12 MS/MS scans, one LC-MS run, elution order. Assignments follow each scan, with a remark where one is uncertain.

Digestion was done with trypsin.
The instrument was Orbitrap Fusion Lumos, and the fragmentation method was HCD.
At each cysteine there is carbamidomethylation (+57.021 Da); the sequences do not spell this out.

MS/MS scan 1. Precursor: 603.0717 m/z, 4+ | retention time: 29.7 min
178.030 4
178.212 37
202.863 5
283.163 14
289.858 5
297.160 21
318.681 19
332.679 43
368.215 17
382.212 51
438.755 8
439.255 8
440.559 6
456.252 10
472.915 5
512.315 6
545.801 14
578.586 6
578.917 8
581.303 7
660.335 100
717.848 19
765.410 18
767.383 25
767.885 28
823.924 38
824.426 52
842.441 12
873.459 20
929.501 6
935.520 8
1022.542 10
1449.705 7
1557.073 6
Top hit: GRLEHAVIVDPVRQEEFTASR
Assignment confidence: 0.90
Molecular formula: C104H169N33O33 | Share of listed intensity explained: 70% | Measured neutral mass: 2408.258 Da | Order not fixed by the main ion series: G1-E4, P11-E16, F17-R21
Annotation: {"b5++": 297.160, "b6++": 332.679, "b7++": 382.212, "b8++": 438.755, "b8++ isotope": 439.255, "y11+++": 440.559, "b4": 456.252, "b10++": 545.801, "y5": 581.303, "y11++": 660.335, "y12++": 717.848, "y13++": 767.383, "y13++ isotope": 767.885, "y14++": 823.924, "y14++ isotope": 824.426, "y15++": 873.459}

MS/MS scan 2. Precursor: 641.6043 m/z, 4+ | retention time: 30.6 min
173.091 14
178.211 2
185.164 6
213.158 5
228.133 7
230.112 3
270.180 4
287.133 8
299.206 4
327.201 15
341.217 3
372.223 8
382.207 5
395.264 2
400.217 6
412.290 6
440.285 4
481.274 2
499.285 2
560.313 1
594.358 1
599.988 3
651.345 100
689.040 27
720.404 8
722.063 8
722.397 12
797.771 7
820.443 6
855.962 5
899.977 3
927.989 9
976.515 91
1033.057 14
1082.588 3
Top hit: TAGGIVLPGSAAEKPNRGEVVAVGTGR
Assignment confidence: 0.90
Molecular formula: C109H187N35O36 | Share of listed intensity explained: 94% | Measured neutral mass: 2562.388 Da | Order not fixed by the main ion series: T1-A2, A12-E13, K14-V21, A22-R27
Annotation: {"b2": 173.091, "internal IV-CO": 185.164, "internal IV": 213.158, "internal GGI": 228.133, "b3": 230.112, "internal GIV": 270.180, "b4": 287.133, "internal GGIV": 327.201, "a5": 372.223, "b5-H2O": 382.207, "b5": 400.217, "b6-H2O": 481.274, "b6": 499.285, "y6": 560.313, "b7-H2O": 594.358, "y18+++": 599.988, "y20+++": 651.345, "y21+++": 689.040, "y14++": 720.404, "y22+++": 722.063, "y22+++ isotope": 722.397, "y25+++": 797.771, "y16++": 820.443, "y17++": 855.962, "y19++": 927.989, "y20++": 976.515, "y21++": 1033.057, "y22++": 1082.588}

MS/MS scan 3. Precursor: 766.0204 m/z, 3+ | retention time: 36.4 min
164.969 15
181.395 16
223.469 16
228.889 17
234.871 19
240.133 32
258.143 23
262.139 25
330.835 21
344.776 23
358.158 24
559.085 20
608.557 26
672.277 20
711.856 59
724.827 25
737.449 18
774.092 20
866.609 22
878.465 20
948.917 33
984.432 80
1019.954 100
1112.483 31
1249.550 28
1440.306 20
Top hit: ASVAAEEFLEHANQEAEHADK
Assignment confidence: 0.90
Molecular formula: C97H146N28O37 | Share of listed intensity explained: 47% | Measured neutral mass: 2295.039 Da | Order not fixed by the main ion series: A1-V3, E6-E10, A12-A19, D20-K21
Annotation: {"b3-H2O": 240.133, "b3": 258.143, "y2": 262.139, "y16++": 948.917, "y17++": 984.432, "y18++": 1019.954, "y10": 1112.483, "y11": 1249.550}

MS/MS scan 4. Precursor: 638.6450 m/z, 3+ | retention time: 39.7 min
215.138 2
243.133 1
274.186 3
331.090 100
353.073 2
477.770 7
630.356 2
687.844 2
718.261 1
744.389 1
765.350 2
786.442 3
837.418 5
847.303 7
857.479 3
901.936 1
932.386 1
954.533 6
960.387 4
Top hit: [Gln->pyro-Glu]-QSDILATGGVHIGGTDFDK
Assignment confidence: 0.60
Measured neutral mass: 1912.913 Da
Annotation: {"y14++": 687.844, "y15++": 744.389, "y18++": 901.936}

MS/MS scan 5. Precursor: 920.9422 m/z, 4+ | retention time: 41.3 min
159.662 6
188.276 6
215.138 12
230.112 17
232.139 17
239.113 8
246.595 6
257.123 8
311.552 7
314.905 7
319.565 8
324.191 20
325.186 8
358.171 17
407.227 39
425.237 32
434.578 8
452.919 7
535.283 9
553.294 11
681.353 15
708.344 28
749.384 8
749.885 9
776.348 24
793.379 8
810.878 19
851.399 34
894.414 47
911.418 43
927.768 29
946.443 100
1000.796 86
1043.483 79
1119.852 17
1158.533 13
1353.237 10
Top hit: [Gln->pyro-Glu]-QVLTQQYGVESSRVDSVGYGETRPVADNATEEGR
Assignment confidence: 0.90
Molecular formula: C154H242N46O59 | Share of listed intensity explained: 82% | Measured neutral mass: 3679.740 Da | Order not fixed by the main ion series: Q1-L3, G8-V9, R13-V17, G18-E21, T22-R23, P24-D27, N28-E32, G33-R34
Annotation: {"internal LT": 215.138, "internal TQ": 230.112, "y2": 232.139, "internal QQ": 257.123, "b3": 324.191, "internal TQQ": 358.171, "b4-H2O": 407.227, "b4": 425.237, "b5-H2O": 535.283, "b5": 553.294, "b6": 681.353, "y13++": 708.344, "y7": 776.348, "y22+++": 793.379, "y24+++": 851.399, "y25+++": 894.414, "y17++": 911.418, "y27+++": 946.443, "y28+++": 1000.796, "y29+++": 1043.483, "y31+++": 1119.852, "y11": 1158.533}

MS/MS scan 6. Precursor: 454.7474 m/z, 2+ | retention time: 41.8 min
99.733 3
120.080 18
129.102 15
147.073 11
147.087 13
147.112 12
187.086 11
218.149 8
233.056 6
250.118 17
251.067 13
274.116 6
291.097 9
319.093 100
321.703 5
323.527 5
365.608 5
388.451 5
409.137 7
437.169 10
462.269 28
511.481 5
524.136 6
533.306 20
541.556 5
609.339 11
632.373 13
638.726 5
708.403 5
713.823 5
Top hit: EAVFPFAK
Assignment confidence: 0.99
Molecular formula: C45H65N9O11 | Share of listed intensity explained: 26% | Measured neutral mass: 907.480 Da | Order not fixed by the main ion series: E1-A2, P5-F6
Annotation: {"imm(F)": 120.080, "y1-H2O": 129.102, "y1": 147.112, "y2": 218.149, "y4": 462.269, "y5": 609.339, "y6": 708.403}

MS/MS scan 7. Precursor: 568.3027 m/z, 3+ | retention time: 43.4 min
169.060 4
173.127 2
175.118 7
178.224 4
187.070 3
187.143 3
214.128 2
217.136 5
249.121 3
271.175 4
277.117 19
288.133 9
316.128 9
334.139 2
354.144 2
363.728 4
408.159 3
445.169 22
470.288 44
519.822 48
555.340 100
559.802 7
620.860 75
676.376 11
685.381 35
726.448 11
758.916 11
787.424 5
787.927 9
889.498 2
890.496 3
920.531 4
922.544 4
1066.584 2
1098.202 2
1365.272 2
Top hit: EGFEMAVGRPEVIIR
Assignment confidence: 0.99
Molecular formula: C75H123N21O22S | Share of listed intensity explained: 90% | Measured neutral mass: 1701.886 Da | Order not fixed by the main ion series: G8-R9, P10-I14
Annotation: {"b2-H2O": 169.060, "y1": 175.118, "b2": 187.070, "internal GR": 214.128, "internal FE-CO": 249.121, "y2-NH3": 271.175, "internal FE": 277.117, "b3-H2O": 316.128, "b3": 334.139, "y6++": 363.728, "internal FEM": 408.159, "b4-H2O": 445.169, "y8++": 470.288, "y9++": 519.822, "y10++": 555.340, "y11++": 620.860, "y12-H2O++": 676.376, "y12++": 685.381, "y6": 726.448, "y13++": 758.916, "y14++": 787.424, "y14++ isotope": 787.927, "y8-NH3": 922.544}

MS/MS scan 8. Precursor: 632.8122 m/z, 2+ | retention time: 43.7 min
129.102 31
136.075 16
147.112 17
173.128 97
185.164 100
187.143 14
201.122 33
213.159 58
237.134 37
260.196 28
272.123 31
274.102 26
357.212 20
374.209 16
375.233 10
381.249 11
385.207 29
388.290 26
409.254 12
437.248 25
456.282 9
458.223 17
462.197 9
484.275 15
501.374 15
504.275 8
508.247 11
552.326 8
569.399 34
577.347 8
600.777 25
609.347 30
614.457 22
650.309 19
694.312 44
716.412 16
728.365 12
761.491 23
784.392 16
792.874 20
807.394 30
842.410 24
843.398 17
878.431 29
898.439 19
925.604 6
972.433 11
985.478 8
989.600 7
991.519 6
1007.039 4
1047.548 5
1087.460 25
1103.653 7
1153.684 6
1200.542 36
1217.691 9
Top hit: SGELAIADEFGR
Assignment confidence: 0.90
Molecular formula: C54H85N15O20 | Share of listed intensity explained: 13% | Measured neutral mass: 1263.610 Da | Order not fixed by the main ion series: S1-E3, A7-D8, E9-R12
Annotation: {"b3": 274.102, "b5": 458.223, "y4": 508.247, "y6": 694.312, "y7": 807.394, "y8": 878.431, "y9": 991.519}
Further peaks fit a co-eluting peptide: SIVHPSYNSNTLNNDIM[Oxidation]LIKLK [z=4] - y1 147.112, b2 201.122, y2 260.196, y3 388.290, b4 437.248, y4 501.374, y5 614.457, y6 761.491, b7 784.392, b8 898.439, y8 989.600, y10 1217.691

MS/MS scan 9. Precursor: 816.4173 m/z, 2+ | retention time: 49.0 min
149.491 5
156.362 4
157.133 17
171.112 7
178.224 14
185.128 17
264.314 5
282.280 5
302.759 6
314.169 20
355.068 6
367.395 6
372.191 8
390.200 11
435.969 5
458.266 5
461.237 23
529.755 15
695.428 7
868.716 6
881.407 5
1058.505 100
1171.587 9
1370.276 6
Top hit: AIEFLPSEEQLAER
Assignment confidence: 0.90
Molecular formula: C72H114N18O25 | Share of listed intensity explained: 70% | Measured neutral mass: 1630.820 Da | Order not fixed by the main ion series: A1-I2, P6-R14
Annotation: {"a2": 157.133, "b2": 185.128, "b3": 314.169, "internal IEF-H2O": 372.191, "internal IEF": 390.200, "b4": 461.237, "y9++": 529.755, "y9": 1058.505, "y10": 1171.587}

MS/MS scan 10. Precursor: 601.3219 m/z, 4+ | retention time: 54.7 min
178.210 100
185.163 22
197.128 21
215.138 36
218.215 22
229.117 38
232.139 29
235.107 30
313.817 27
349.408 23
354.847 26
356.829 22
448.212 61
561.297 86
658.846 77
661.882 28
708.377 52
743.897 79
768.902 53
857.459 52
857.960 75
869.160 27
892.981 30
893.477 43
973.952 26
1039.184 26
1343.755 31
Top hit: ELIDFAGGIAVNALGHCHPALVK
Assignment confidence: 0.60
Measured neutral mass: 2401.258 Da
Annotation: {"a2": 215.138, "y12++": 658.846, "y13++": 708.377, "y14++": 743.897, "y17++": 857.459, "y17++ isotope": 857.960, "y18++": 892.981, "y18++ isotope": 893.477}

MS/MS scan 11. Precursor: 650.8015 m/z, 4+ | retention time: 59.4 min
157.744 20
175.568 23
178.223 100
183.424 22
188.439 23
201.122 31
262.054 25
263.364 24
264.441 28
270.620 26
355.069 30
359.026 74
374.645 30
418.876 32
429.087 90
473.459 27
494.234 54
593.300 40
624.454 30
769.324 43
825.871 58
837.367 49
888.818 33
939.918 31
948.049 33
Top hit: HGIDAVEDLIDSCHALMNYGVDR
Assignment confidence: 0.90
Molecular formula: C109H170N32O38S2 | Share of listed intensity explained: 28% | Measured neutral mass: 2599.177 Da | Order not fixed by the main ion series: H1-A5, D11-R23
Annotation: {"b5": 494.234, "b6": 593.300, "y13++": 769.324, "y14++": 825.871, "b8": 837.367, "y16++": 939.918}

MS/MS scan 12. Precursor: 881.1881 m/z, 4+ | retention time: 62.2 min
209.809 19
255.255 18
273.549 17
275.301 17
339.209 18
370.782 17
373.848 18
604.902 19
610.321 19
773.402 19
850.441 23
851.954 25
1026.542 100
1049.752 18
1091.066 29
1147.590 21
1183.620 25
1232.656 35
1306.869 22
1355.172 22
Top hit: EQWDDGNNVVAIEPGVVIGYDRNTYTNTLLR
Assignment confidence: 0.60
Measured neutral mass: 3520.723 Da
Annotation: {"y14++": 850.441, "y18++": 1026.542, "y19++": 1091.066, "y20++": 1147.590, "y22++": 1232.656}